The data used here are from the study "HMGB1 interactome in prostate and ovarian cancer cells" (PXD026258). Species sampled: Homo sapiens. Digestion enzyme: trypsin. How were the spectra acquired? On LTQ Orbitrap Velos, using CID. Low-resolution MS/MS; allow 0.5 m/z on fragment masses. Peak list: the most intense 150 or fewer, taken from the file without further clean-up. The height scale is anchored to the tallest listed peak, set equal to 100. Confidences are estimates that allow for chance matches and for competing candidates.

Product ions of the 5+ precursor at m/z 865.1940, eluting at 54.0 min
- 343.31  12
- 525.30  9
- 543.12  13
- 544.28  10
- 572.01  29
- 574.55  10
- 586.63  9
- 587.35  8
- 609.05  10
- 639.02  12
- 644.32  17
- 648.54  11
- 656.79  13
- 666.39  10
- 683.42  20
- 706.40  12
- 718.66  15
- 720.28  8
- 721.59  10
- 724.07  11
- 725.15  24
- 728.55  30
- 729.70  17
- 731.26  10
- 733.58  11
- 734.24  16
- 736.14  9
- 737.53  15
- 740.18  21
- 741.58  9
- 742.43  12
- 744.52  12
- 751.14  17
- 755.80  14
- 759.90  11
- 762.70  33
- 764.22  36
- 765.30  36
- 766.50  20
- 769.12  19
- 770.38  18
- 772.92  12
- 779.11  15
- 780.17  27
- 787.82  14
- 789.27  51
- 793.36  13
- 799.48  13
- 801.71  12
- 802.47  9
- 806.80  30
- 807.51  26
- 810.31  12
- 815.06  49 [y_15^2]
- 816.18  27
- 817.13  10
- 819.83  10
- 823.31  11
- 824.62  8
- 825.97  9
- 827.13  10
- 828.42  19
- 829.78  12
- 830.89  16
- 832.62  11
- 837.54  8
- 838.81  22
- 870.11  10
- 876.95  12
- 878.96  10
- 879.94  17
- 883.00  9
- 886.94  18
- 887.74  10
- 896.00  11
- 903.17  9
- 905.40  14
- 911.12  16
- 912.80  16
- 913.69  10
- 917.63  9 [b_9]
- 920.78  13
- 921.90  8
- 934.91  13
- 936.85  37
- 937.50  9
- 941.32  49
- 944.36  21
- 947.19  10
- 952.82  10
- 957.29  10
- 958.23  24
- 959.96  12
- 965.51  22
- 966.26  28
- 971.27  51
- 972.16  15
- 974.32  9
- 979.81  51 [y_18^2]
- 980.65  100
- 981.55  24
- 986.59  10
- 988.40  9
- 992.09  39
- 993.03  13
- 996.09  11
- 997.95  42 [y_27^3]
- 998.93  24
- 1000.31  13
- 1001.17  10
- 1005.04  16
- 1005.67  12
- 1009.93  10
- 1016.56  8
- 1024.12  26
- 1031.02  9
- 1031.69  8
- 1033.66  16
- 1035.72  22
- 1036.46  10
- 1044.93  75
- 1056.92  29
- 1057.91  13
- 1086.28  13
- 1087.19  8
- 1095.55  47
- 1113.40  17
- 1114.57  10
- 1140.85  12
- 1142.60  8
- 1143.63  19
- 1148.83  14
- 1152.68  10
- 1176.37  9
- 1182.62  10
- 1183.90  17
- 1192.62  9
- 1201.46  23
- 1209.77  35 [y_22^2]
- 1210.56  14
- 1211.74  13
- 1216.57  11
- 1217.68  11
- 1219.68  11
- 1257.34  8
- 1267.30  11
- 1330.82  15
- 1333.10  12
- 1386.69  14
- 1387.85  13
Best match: SSISSVLKDPDSNPYSLLDNTESDQTADTDASESHHSTNR isolated at M+1
Certainty: low, 55%
Could also be: SSISSVLKDPDSNPYSLLDNTESDQ(deam)TADTDASESHHSTNR [very low, 15%]; something unlisted [very low, 30%]
Neutral mass: 4320.934 Da (M+1 peak)